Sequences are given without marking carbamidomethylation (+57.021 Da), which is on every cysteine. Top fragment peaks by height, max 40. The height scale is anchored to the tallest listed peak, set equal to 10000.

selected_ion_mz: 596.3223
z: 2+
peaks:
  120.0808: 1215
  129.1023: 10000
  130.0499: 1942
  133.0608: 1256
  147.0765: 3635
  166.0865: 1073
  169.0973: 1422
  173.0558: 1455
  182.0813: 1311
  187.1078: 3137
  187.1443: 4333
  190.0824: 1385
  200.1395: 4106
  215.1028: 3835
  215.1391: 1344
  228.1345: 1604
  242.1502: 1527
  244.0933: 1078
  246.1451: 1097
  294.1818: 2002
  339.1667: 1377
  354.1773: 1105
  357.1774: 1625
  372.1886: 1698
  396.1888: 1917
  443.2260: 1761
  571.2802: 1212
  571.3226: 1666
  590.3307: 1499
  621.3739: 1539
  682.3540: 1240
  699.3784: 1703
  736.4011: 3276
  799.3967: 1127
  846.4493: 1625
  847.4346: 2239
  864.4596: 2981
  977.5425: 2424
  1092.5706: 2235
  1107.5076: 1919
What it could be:
#1 VDIQDKQAKF: near certain
Mods: none
Formula: C53H86N14O17
Calculated mass: 1190.6295 Da
Share of listed intensity explained: 38%
From protein: Ufm1-specific protease (odr-8, Q94218)
Order taken from the database: K6-A8
Peak assignments: imm(F) 120.0808; y1 166.0865; a2 187.1078; b2 215.1028; y2 294.1818; int(DIQ) 357.1774; int(QDK) 372.1886; int(DKQA) 443.2260; y5 621.3739; y6 736.4011; y7-H2O 846.4493; y7-NH3 847.4346; y7 864.4596; y8 977.5425; y9 1092.5706

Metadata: Taxonomy: Caenorhabditis elegans. Recorded for this sample: strain: syp-4::ha(ie29); gfp::cosa-1(meIs8); genotype: HA-tagged SYP-4, GFP-tagged COSA-1; material: meiotic nuclei from germline; time: young adult (48 hours after L1); medium: peptone-enriched nematode growth medium with E. coli OP50; treatment: bait: anti-HA antibody (SYP-4::HA); extract: anti-HA immunoprecipitation, in-gel digestion. The peptides result from digestion with chymotrypsin.